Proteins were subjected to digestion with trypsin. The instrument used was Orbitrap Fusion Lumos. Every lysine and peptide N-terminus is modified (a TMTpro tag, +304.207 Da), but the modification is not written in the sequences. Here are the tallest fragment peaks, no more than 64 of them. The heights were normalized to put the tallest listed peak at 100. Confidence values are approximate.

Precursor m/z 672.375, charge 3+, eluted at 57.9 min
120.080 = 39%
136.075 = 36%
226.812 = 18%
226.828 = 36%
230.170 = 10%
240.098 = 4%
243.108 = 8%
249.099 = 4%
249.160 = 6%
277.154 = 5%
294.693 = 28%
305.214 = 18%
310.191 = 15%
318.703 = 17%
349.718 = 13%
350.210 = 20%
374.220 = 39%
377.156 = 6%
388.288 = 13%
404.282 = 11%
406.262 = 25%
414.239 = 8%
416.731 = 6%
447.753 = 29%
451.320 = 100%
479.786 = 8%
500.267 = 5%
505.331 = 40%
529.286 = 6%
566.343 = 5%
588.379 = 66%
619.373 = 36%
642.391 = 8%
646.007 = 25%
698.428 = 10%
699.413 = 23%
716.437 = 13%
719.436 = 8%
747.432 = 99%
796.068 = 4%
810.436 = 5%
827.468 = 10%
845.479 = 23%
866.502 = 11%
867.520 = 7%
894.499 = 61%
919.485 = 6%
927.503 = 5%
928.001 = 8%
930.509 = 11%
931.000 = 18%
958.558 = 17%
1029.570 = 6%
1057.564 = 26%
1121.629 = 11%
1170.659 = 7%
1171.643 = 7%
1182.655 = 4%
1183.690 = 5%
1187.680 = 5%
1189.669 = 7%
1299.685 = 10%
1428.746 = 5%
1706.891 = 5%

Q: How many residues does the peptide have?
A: 11 residues long.

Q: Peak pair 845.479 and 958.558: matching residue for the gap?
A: That is a gap of 113.079, so it matches leucine or isoleucine (L/I) (residue mass 113.084).

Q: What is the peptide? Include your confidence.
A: TVNQFYLEQHK
Chance of being right: 99%

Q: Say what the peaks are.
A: [(120.080, "imm(F)"), (136.075, "imm(Y)"), (243.108, "internal-NQ"), (249.160, "internal-YL-CO"), (277.154, "internal-YL"), (294.693, "y2++"), (305.214, "cleaved tag"), (350.210, "y3-NH3++"), (406.262, "b1"), (414.239, "y4-H2O++"), (451.320, "y1"), (479.786, "y5++"), (505.331, "b2"), (588.379, "y2"), (619.373, "b3"), (698.428, "y3-H2O"), (699.413, "y3-NH3"), (716.437, "y3"), (719.436, "a4"), (747.432, "b4"), (827.468, "y4-H2O"), (845.479, "y4"), (866.502, "a5"), (894.499, "b5"), (958.558, "y5"), (1029.570, "a6"), (1057.564, "b6"), (1121.629, "y6"), (1299.685, "b8")]

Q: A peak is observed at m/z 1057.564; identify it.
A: The signal at m/z 1057.564 corresponds to b6, namely the first 6 residues (TVNQFY), charge 1+.

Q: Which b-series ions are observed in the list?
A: b1, b2, b3, b4, b5, b6 and b8.

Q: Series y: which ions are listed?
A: y1, y2, y3, y4, y5 and y6.

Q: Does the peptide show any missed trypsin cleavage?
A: Zero missed sites.